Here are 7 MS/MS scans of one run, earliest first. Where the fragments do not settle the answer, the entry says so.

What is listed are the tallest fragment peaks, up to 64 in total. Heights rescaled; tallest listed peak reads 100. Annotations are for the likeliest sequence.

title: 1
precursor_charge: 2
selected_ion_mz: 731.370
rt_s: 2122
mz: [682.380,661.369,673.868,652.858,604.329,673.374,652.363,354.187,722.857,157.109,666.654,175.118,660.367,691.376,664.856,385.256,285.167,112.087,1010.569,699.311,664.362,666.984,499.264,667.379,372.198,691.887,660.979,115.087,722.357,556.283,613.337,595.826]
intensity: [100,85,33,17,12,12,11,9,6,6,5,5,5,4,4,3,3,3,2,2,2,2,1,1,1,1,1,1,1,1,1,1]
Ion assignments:
y1+ +R 175.118
y3+ +PI 385.256
b2+ +RQ 285.167
b3+ +S 372.198
b5+ +PS 556.283
y1-H2O+ 157.109
y11-H3PO4++ 604.329
b3-H2O+ 354.187
precursor-H3PO4++ 682.380
precursor-H2O++ 722.357
precursor-NH3++ 722.857
immonium R-NH3 112.087
Top candidate: RQSPSPS[Phospho]TRPIR
Certainty: 75%
Other candidates: RQS[Phospho]PSPSTRPIR [10%]; RQSPS[Phospho]PSTRPIR [5%]; RQSPSPST[Phospho]RPIR [5%]
Taxon: Homo sapiens; Measured neutral mass: 1460.725 Da

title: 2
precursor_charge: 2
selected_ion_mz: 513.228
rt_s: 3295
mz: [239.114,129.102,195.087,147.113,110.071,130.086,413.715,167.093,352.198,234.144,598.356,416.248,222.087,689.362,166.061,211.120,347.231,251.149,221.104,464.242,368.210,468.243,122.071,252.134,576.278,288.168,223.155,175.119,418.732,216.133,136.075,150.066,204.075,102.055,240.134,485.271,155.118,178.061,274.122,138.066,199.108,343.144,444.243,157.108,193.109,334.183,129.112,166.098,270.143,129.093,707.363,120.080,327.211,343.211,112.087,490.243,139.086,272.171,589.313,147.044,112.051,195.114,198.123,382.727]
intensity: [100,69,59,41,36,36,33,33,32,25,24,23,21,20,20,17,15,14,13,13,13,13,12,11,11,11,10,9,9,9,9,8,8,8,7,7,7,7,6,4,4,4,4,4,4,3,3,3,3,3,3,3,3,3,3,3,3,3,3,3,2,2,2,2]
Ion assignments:
y1+ +K 147.113
y2+ +S 234.144
y3+ +L 347.231
b2+ +TH 239.114
b3+ +L 352.198
y1-H2O+ 129.102
y1-NH3+ 130.086
y2-H2O+ 216.133
y4-H3PO4+ 416.248
y5-H3PO4+ 576.278
y6-H3PO4+ 689.362
y7-H3PO4++ 413.715
b2-H2O+ 221.104
b3-H2O+ 334.183
a2+ 211.120
precursor-H3PO4++ 464.242
int(HL-CO) 223.155
int(HL) 251.149
int(LC[Carbamidomethyl]) 274.122
immonium H 110.071
Top candidate: THLC[Carbamidomethyl]S[Phospho]LSK
Certainty: 99%
Other candidates: -
Chemical formula: C39H69N12O16PS; Calculated monoisotopic mass: 1024.4413 Da; Matched intensity: 59%; Cleavages seen: 5 of 7; Taxon: Homo sapiens; Measured neutral mass: 1024.441 Da; Order taken from the database: T1-H2, C4-S5

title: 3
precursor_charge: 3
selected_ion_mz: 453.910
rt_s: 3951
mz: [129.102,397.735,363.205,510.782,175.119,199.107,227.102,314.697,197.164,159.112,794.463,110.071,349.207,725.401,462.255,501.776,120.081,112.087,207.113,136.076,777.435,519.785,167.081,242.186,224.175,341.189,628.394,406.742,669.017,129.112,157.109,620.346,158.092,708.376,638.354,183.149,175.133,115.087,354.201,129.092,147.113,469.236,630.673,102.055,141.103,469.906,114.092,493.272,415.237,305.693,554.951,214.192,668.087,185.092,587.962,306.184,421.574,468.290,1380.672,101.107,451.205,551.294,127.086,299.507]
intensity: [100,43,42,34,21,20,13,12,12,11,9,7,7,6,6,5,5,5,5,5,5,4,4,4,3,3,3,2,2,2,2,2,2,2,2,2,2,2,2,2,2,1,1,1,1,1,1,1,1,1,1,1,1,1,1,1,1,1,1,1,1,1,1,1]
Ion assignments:
y1+ +R 175.119
y5+ 628.394
y5++ 314.697
b2+ +KI 242.186
b4+ +PE 468.290
y1-H2O+ 157.109
y1-NH3+ 158.092
y3-NH3+ 415.237
y5-H2O++ 305.693
y5-NH3++ 306.184
y6-H3PO4++ 349.207
y7-H3PO4+ 794.463
y7-H3PO4++ 397.735
y8-H3PO4++ 462.255
y9-H3PO4++ 510.782
b2-H2O+ 224.175
a1+ 101.107
a2+ 214.192
immonium E 102.055
immonium R-NH3 112.087
immonium R 129.112
Top candidate: KIPEPS[Phospho]PVTRR
Certainty: 99%
Other candidates: -
Chemical formula: C56H99N18O19P; Calculated monoisotopic mass: 1358.7072 Da; Matched intensity: 36%; Cleavages seen: 4 of 10; Taxon: Homo sapiens; Measured neutral mass: 1358.708 Da; Order taken from the database: K1-I2, P3-E4, P5-S6, P7-R10

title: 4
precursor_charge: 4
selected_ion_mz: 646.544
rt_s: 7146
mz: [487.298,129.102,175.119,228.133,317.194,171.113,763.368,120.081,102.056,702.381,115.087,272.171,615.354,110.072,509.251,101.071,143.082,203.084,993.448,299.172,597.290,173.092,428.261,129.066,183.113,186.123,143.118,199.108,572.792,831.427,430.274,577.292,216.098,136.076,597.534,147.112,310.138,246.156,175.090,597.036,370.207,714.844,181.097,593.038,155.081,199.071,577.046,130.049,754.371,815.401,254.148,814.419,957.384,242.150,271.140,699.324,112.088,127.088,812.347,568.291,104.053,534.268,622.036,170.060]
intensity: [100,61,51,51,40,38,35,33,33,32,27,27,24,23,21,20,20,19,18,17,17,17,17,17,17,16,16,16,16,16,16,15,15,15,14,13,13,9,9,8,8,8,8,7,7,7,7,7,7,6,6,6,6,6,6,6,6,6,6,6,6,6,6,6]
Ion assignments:
y1+ +R 175.119
y2+ +A 246.156
y3+ +A 317.194
y4+ +L 430.274
y5+ +G 487.298
y6+ +Q 615.354
y7+ +S 702.381
y8+ +E 831.427
b2+ +GA 129.066
b3+ +V 228.133
b4+ +A 299.172
b5+ +A 370.207
y19-H3PO4++ 993.448
a2+ 101.071
int(AVA) 242.150
immonium E 102.056
immonium R-NH3 112.088
Top candidate: GAVAAEGAS[Phospho]DTEREEPTESQGLAAR at M+1
Certainty: 90%
Other candidates: -
Chemical formula: C100H165N32O46P; Calculated monoisotopic mass: 2581.1293 Da; Matched intensity: 41%; Cleavages seen: 12 of 24; Measured neutral mass: 2582.147 Da (M+1 peak); Order taken from the database: G1-A2, E6-T17

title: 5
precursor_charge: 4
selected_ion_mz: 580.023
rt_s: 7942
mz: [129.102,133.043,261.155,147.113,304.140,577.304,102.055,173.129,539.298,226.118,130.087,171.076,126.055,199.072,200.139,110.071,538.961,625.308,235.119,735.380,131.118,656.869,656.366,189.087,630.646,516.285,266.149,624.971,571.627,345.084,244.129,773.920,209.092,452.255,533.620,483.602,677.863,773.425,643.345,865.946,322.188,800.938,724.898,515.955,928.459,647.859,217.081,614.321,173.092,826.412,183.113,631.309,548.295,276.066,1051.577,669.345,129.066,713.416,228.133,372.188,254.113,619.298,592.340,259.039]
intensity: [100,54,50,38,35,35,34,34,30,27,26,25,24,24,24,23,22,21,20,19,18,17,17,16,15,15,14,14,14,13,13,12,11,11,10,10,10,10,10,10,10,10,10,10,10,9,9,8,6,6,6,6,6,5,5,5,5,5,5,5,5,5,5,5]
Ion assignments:
y1+ +K 147.113
y2+ +N 261.155
y6+ 713.416
y10++ 592.340
y11++ +Q 656.366
y12++ +H 724.898
y12+++ 483.602
y13++ +P 773.425
y13+++ 515.955
b2+ +ES 217.081
y1-H2O+ 129.102
y1-NH3+ 130.087
y2-NH3+ 244.129
y3-H2O+ 372.188
y11-NH3++ 647.859
b2-H2O+ 199.072
a1+ 102.055
a2+ 189.087
immonium H 110.071
immonium C(cam) 133.043
y13+++ isotope 516.285
y11++ isotope 656.869
Top candidate: ESLC[Carbamidomethyl]DS[Phospho]PHQNLSRPLLENK
Certainty: 95%
Other candidates: ES[Phospho]LC[Carbamidomethyl]DSPHQNLSRPLLENK [5%]
Chemical formula: C93H154N29O36PS; Calculated monoisotopic mass: 2316.0570 Da; Matched intensity: 46%; Cleavages seen: 8 of 18; Taxon: Homo sapiens; Measured neutral mass: 2316.063 Da; Order taken from the database: E1-S2, L3-S6, N10-R13, P14-E17

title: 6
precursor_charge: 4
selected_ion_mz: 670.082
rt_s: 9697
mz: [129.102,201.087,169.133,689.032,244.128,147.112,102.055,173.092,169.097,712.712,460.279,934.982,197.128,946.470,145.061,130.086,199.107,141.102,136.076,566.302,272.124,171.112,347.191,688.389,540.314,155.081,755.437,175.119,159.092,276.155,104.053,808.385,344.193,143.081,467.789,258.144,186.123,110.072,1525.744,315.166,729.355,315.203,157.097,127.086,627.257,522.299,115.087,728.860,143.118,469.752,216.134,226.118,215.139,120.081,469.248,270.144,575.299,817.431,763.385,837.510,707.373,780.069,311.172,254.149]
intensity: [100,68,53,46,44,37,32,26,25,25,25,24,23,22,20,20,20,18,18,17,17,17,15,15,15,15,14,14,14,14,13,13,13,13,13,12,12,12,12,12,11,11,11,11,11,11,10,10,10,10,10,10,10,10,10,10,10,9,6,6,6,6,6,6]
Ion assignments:
y1+ +K 147.112
y2+ +E 276.155
y3+ +A 347.191
y4+ +L 460.279
y5+ +D 575.299
y6+ +L 688.389
y7+ +E 817.431
y8+ +E 946.470
y10++ +GK 566.302
b2+ +SG 145.061
b3+ +V 244.128
b4+ +A 315.166
y1-H2O+ 129.102
y1-NH3+ 130.086
y2-H2O+ 258.144
y14-H3PO4++ 763.385
y18-H3PO4++ 934.982
b3-H2O+ 226.118
a3+ 216.134
int(PVG) 254.149
int(AEA) 272.124
int(GSKA) 344.193
int(PVGSKA) 540.314
immonium E 102.055
Top candidate: SGVAEAPVGSKAPS[Phospho]IDGKEELDLAEK
Certainty: 90%
Other candidates: SGVAEAPVGS[Phospho]KAPSIDGKEELDLAEK [10%]
Chemical formula: C111H186N29O45P; Calculated monoisotopic mass: 2676.2895 Da; Matched intensity: 44%; Cleavages seen: 12 of 25; Taxon: Homo sapiens; Measured neutral mass: 2676.299 Da; Order taken from the database: S1-G2, E5-D16, G17-K18

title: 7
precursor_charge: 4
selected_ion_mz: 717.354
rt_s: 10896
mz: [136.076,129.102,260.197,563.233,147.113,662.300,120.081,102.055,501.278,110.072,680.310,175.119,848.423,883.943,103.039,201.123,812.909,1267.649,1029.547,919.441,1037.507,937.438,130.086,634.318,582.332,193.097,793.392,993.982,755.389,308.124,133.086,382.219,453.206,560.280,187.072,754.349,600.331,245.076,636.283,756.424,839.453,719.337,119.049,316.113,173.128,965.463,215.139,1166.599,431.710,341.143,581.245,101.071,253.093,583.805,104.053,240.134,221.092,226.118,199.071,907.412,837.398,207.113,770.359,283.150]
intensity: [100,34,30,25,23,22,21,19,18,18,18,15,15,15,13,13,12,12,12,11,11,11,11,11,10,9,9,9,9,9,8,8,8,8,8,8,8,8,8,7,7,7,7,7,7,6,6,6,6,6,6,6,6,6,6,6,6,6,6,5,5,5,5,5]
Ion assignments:
y1+ +K 147.113
y2+ +I 260.197
y5+ +PQD 600.331
y6+ +R 756.424
y8+ +C[Carbamidomethyl]I 1029.547
y9+ +H 1166.599
y9++ 583.805
y10+ +T 1267.649
y10++ 634.318
y12++ +EI 755.389
y13++ +D 812.909
y14++ +A 848.423
y15++ +A 883.943
y16++ +Y 965.463
y17++ +G 993.982
y18++ +S 1037.507
b5+ 581.245
b6+ +V 680.310
b7+ +L 793.392
b9+ +SG 937.438
b17++ 919.441
b24+++ 907.412
y1-H2O+ 129.102
y1-NH3+ 130.086
b3-H3PO4+ 283.150
b4-H3PO4+ 382.219
b5-H2O+ 563.233
b6-H3PO4+ 582.332
b6-H2O+ 662.300
b8-H2O++ 431.710
b9-H3PO4+ 839.453
int(VT-CO) 173.128
int(AD) 187.072
int(GY-CO) 193.097
int(VT) 201.123
int(IT) 215.139
int(GY) 221.092
int(PQ) 226.118
int(DE) 245.076
int(SGY) 308.124
int(ADE) 316.113
int(PQD) 341.143
immonium Q 101.071
immonium E 102.055
immonium H 110.072
immonium Y 136.076
Top candidate: RGS[Phospho]VTVLSGYAADEITHC[Carbamidomethyl]IRPQDIK
Certainty: 99%
Other candidates: -
Chemical formula: C119H197N36O42PS; Calculated monoisotopic mass: 2865.3844 Da; Matched intensity: 79%; Cleavages seen: 16 of 24; Taxon: Homo sapiens; Measured neutral mass: 2865.387 Da; Order taken from the database: R1-T5, E14-I15, C18-I19, P21-D23

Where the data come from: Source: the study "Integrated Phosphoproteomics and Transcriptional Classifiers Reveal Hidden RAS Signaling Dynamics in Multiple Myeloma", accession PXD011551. Source organism: Homo sapiens. Phosphoproteomics of human multiple myeloma cell lines to study RAS-related signaling. Here two lines, MM.1S and AMO-1, are profiled in three biological replicates each, label-free. Conditions of this sample: health: multiple myeloma; strain: AMO-1; extract: phosphopeptide enrichment (Fe3+-IMAC). Proteolysis was carried out with trypsin. The peptide ions were fragmented by HCD; the mass spectrometer was Q Exactive Plus.